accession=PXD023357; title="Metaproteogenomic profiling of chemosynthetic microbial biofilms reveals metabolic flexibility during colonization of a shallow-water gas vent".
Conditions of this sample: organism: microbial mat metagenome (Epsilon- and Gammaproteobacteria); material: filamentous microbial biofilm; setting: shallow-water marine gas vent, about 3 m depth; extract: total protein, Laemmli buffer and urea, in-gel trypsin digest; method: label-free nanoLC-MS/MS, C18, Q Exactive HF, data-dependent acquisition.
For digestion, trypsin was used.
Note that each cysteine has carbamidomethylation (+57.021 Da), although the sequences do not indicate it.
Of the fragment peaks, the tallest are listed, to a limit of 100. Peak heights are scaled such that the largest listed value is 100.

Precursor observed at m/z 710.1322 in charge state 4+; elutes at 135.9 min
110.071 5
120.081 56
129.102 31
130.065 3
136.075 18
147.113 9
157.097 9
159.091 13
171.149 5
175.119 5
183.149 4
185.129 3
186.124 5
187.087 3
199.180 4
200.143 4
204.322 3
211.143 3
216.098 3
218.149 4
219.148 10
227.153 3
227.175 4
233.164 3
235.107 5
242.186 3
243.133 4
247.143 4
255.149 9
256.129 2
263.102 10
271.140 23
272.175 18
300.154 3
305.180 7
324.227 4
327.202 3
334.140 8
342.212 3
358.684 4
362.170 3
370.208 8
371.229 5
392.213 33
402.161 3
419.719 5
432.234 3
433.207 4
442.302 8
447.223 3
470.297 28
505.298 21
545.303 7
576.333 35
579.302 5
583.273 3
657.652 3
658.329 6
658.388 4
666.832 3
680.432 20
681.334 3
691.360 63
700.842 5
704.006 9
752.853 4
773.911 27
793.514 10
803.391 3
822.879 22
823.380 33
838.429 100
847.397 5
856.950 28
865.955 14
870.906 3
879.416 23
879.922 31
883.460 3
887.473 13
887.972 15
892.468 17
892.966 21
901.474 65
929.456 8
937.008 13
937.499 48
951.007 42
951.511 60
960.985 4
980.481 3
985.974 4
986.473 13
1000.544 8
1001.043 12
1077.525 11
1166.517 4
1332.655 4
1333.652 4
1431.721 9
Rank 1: unknown
Precursor neutral mass: 2836.500 Da